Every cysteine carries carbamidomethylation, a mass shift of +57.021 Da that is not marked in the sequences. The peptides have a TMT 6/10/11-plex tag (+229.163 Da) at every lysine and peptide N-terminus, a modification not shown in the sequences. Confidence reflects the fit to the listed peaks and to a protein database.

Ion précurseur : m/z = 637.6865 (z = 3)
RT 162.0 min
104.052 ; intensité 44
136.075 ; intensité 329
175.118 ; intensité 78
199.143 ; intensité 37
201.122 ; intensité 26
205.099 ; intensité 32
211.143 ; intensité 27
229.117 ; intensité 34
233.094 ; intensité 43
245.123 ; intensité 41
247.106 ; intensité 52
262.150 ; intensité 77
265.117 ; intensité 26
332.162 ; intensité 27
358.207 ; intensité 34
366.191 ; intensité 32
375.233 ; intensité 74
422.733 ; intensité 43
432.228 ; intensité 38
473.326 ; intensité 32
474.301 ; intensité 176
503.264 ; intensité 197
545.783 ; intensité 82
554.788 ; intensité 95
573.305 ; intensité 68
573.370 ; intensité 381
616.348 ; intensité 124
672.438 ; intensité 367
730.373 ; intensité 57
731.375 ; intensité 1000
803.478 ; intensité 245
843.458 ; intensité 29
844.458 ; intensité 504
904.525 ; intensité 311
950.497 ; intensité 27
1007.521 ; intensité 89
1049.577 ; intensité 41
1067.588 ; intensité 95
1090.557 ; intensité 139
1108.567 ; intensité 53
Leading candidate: DSAIDLYTMVVVLSR (confidence 99%)
PTMs: only the fixed ones
Chemical formula: C82[13C]4H144N19[15N]O26S
Monoisotopic mass: 1910.0386 Da
Bond coverage: 13 of 14
Observed mass: 1910.038 Da
Stretches of unproven order: D1-S2
What each peak is: 731.38 b5; 844.46 b6; 573.37 y5; 672.44 y6; 136.08 imm(Y); 904.53 y8; 803.48 y7; 503.26 b3; 474.30 y4; 1090.56 b8-H2O; 616.35 b4; 1067.59 y9; 1007.52 b7; 175.12 y1; 262.15 y2; 375.23 y3; 1108.57 b8; 247.11 int YT-H2O; 104.05 imm(M); 233.09 int TM; 245.12 y2-NH3; 1049.58 y9-H2O; 432.23 b2; 199.14 int VV; 358.21 y3-NH3; 229.12 int ID; 205.10 int TM-CO; 332.16 int TMV; 265.12 int YT; 201.12 int LS

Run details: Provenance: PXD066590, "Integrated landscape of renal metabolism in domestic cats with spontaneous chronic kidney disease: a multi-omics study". The material is from Felis catus. Sample conditions: material: kidney cortex. The digest was prepared with trypsin. The experiment used Orbitrap Fusion Lumos as its mass spectrometer.